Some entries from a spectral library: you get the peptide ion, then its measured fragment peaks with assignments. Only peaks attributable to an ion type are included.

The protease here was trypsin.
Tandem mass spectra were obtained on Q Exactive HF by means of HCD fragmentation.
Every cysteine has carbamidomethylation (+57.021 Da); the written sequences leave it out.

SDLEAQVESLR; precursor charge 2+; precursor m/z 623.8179
```text
86.097;695 (L/I immonium)
101.071;86 (Q immonium)
175.071;62 (a2)
175.118;133 (y1)
200.103;91 (internal AQ)
201.123;84 (internal SL)
203.066;148 (b2)
215.139;120 (internal LE-CO)
228.134;55 (internal QV)
229.118;93 (internal DL)
243.133;219 (internal LE)
288.157;56 (a3)
316.150;227 (b3)
375.234;154 (y3)
445.192;94 (b4)
504.276;299 (y4)
603.344;409 (y5)
714.372;80 (y6-NH3)
731.402;448 (y6)
802.438;999 (y7)
931.479;535 (y8)
1044.567;90 (y9)
```
Confidence in the match: very high, 99%

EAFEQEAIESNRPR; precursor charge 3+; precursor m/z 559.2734
```text
120.081;999 (F immonium)
173.092;195 (a2)
183.076;155 (b2-H2O)
201.086;182 (b2)
240.097;64 (internal EQ-H2O)
249.123;122 (internal FE-CO)
258.108;79 (internal EQ)
272.170;101 (y2)
277.117;210 (internal FE)
315.176;74 (y5++)
329.145;38 (internal QEA)
330.144;83 (b3-H2O)
348.154;36 (b3)
379.699;103 (y6++)
436.238;141 (y7++)
459.183;49 (b4-H2O)
471.757;388 (y8++)
527.271;72 (y9-H2O++)
536.278;550 (y9++)
591.307;120 (y10-H2O++)
591.795;347 (y10-NH3++)
600.307;878 (y10++)
612.318;60 (y5-NH3)
629.343;56 (y5)
655.825;330 (y11-H2O++)
664.828;608 (y11++)
738.363;640 (y12++)
741.360;96 (y6-NH3)
758.385;36 (y6)
773.883;113 (y13++)
```
Confidence in the match: very high, 99%

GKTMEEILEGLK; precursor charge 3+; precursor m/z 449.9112
```text
102.055;233 (E immonium)
129.102;244 (y1-H2O)
130.086;106 (y1-NH3)
147.112;257 (y1)
186.123;117 (b2)
187.071;42 (internal EG)
205.100;43 (internal TM-CO)
215.139;63 (internal EI-CO)
233.094;55 (internal TM)
243.134;103 (internal EI)
260.197;61 (y2)
280.175;48 (y5++)
300.155;182 (internal LEG)
317.218;394 (y3)
362.136;54 (internal TME)
400.201;38 (b4-H2O)
413.237;38 (internal ILEG)
418.211;86 (b4)
428.249;244 (y4-H2O)
446.260;508 (y4)
491.181;76 (internal TMEE)
529.241;62 (b5-H2O)
547.251;105 (b5)
559.344;999 (y5)
658.283;129 (b6-H2O)
672.425;269 (y6)
676.294;335 (b6)
771.367;53 (b7-H2O)
783.456;38 (y7-H2O)
789.377;176 (b7)
801.468;89 (y7)
```
Confidence in the match: very high, 99%